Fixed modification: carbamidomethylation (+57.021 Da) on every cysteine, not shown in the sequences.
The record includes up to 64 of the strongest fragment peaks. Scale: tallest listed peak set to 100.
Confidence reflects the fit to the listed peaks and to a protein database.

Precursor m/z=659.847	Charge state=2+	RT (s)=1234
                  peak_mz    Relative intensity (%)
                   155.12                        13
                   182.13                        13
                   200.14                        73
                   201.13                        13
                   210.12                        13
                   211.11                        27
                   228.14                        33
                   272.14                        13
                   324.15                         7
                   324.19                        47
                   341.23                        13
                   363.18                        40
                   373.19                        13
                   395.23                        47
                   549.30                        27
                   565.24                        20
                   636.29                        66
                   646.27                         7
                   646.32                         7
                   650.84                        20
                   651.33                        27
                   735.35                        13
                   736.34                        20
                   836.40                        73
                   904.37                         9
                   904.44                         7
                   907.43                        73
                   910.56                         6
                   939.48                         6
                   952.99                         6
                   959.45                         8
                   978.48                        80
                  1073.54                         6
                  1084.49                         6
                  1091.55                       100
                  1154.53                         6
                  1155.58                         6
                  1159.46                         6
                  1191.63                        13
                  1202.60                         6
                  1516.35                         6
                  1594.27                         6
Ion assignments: y3 +SEK 363.18 | y5 +SD 565.24 | y6 +A 636.29 | y7 +V 735.35 | y8 +T 836.40 | y9 +A 907.43 | y10 +A 978.48 | y11 +I 1091.55 | b2 +QV 228.14 | y11-H2O 1073.54 | b2-H2O 210.12 | b2-NH3 211.11 | b3-NH3 324.19 | b4-NH3 395.23 | b10-NH3 939.48 | a2 200.14 | precursor-H2O++ 650.84 | precursor-NH3++ 651.33
Sequence: QVIAATVASDSEK
How sure: 99%
PTMs: none; Molecular formula: C55H95N15O22; Backbone bonds with an ion: 8 of 12; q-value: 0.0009; Protein match: Ubiquitin thioesterase OTU (LOC101504443, A0A1S2XNE7); Protein positions: 37-49; Residues the ladder does not order: Q1-V2, S9-D10, S11-K13

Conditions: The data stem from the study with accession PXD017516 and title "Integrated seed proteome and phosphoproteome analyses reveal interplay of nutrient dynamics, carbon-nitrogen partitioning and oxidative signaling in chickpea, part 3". Source organism: Cicer arietinum. The digest was prepared with trypsin. Data acquired on TripleTOF 6600.